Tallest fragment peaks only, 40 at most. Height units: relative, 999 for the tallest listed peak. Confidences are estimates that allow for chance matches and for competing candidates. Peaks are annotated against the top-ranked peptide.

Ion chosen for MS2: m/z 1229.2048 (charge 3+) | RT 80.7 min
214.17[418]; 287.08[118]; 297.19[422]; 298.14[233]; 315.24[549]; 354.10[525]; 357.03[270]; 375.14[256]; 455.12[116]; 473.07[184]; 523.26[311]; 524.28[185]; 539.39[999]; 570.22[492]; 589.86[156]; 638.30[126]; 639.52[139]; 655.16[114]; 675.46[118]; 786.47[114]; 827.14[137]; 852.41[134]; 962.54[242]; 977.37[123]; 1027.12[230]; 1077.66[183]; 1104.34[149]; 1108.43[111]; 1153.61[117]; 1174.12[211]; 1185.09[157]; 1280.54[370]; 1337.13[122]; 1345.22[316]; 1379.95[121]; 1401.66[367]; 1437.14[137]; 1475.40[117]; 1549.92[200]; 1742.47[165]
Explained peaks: {"y10++": 539.39, "b3+": 315.24, "b4-H2O+": 354.10, "b6-H2O+": 570.22, "b3-H2O+": 297.19, "b2+": 214.17, "y24++": 1280.54, "y4+": 523.26, "y29++": 1549.92, "b5+": 473.07, "y10+": 1077.66, "y22-H2O++": 1185.09, "y11++": 589.86, "y5+": 638.30, "a3+": 287.08, "b29++": 1475.40, "b5-H2O+": 455.12, "a8+": 786.47}
Likeliest peptide: [Carbamyl]-GLTGTDPEAIEGDSTFEGDVENETTPEGGVDPNHR
Chance of being right: 40%
Measured neutral mass: 3684.593 Da

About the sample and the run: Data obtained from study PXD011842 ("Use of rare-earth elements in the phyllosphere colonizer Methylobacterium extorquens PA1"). The sample originates from Methylorubrum extorquens PA1. Recorded for this sample: strain: PA1; material: bacterial cells; setting: in planta (Arabidopsis thaliana phyllosphere). Digestion was done with trypsin. Spectra were recorded on Orbitrap Fusion using HCD fragmentation. MS2 resolution: low (0.5 m/z tolerance).